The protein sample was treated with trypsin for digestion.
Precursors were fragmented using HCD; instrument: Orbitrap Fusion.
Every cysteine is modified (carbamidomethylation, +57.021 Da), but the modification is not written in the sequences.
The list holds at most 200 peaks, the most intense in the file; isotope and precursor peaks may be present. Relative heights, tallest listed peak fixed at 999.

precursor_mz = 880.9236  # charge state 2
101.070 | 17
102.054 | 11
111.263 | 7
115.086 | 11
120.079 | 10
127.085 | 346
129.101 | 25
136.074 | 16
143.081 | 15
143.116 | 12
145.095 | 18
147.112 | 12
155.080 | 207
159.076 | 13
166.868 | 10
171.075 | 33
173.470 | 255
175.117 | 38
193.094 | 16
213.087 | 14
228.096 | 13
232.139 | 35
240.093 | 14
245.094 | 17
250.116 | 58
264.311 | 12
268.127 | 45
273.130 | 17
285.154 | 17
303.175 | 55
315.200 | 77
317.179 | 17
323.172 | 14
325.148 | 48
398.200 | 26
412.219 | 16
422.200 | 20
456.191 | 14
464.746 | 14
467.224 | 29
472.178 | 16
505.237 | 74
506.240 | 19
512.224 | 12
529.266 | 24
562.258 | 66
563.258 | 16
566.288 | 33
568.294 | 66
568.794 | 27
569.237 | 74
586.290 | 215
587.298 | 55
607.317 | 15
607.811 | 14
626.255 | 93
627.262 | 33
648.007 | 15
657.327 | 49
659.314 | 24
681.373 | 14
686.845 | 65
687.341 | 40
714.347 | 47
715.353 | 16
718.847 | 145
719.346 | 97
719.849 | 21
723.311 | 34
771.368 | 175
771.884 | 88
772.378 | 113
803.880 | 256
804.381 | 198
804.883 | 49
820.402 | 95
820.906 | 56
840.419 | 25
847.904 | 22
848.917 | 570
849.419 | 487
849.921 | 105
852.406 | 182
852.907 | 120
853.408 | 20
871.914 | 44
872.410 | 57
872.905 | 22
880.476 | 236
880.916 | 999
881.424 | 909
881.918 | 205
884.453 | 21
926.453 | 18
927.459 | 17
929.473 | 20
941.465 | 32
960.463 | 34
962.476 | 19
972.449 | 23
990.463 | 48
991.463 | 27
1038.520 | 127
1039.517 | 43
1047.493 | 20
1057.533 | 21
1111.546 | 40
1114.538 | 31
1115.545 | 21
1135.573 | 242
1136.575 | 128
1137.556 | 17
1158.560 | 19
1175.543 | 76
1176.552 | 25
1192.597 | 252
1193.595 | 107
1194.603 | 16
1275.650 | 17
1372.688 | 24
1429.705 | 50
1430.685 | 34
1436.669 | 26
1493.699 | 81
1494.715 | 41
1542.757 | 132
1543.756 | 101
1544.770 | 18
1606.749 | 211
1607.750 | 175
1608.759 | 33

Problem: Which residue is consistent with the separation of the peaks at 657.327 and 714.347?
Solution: The interval measures 57.020 and matches glycine (G), residue mass 57.021.

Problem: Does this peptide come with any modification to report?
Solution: Yes. Modification entry: oxidation on P3 and oxidation on M6.

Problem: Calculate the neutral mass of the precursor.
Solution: (m/z − 1.00728) × 2 = 1759.833 Da.

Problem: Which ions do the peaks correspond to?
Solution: 175.117 (y1+), 232.139 (y2+), 303.175 (y3+), 586.290 (y6+), 657.327 (y7+), 714.347 (y8+), 771.368 (y9+), 884.453 (y10+), 941.465 (y11+), 1038.520 (y12+), 1135.573 (y13+), 568.294 (y13++), 1192.597 (y14+), 718.847 (y16++), 1493.699 (y17+), 1606.749 (y18+), 803.880 (y18++), 852.406 (y19++), 155.080 (b2+), 268.127 (b3+), 325.148 (b4+), 422.200 (b5+), 569.237 (b6+), 626.255 (b7+), 723.311 (b8+), 990.463 (b11+), 1047.493 (b12+), 1175.543 (b14+), 1372.688 (y16-CH4SO+), 686.845 (y16-CH4SO++), 1429.705 (y17-CH4SO+), 1542.757 (y18-CH4SO+), 771.884 (y18-CH4SO++), 820.402 (y19-CH4SO++), 250.116 (b3-H2O+), 505.237 (b6-CH4SO+), 562.258 (b7-CH4SO+), 659.314 (b8-CH4SO+), 972.449 (b11-H2O+), 1111.546 (b14-CH4SO+), 127.085 (a2+), 848.917 (prec-CH4SO++), 871.914 (prec-H2O++), 872.410 (prec-NH3++), 880.916 (prec++), 143.081 (internal P[Oxidation]G-CO), 171.075 (internal P[Oxidation]G), 245.094 (internal PM[Oxidation]), 285.154 (internal GLGG), 102.054 (Imm-E), 506.240 (b6-CH4SO+ isotope), 563.258 (b7-CH4SO+ isotope), 568.794 (y13++ isotope), 587.298 (y6+ isotope), 627.262 (b7+ isotope), 687.341 (y16-CH4SO++ isotope), 715.353 (y8+ isotope), 719.346 (y16++ isotope), 719.849 (y16++ 2nd isotope), 772.378 (y9+ isotope), 804.381 (y18++ isotope), 804.883 (y18++ 2nd isotope), 820.906 (y19-CH4SO++ isotope), 849.419 (prec-CH4SO++ isotope), 849.921 (prec-CH4SO++ 2nd isotope), 852.907 (y19++ isotope), 853.408 (y19++ 2nd isotope), 872.905 (prec-NH3++ isotope), 881.424 (prec++ isotope), 881.918 (prec++ 2nd isotope), 991.463 (b11+ isotope), 1039.517 (y12+ isotope), 1136.575 (y13+ isotope), 1176.552 (b14+ isotope), 1193.595 (y14+ isotope), 1194.603 (y14+ 2nd isotope), 1494.715 (y17+ isotope), 1543.756 (y18-CH4SO+ isotope), 1544.770 (y18-CH4SO+ 2nd isotope), 1607.750 (y18+ isotope), 1608.759 (y18+ 2nd isotope)

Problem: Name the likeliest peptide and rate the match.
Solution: GPP[Oxidation]GPM[Oxidation]GPPGLGGAPGEAGR (85%); else something unlisted (15%)

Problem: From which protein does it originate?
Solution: Collagen alpha-1(I) chain (H4Q32_017025, A0ABQ8M7K3), residues 976 to 995 (other genes whose proteins hold it: 1).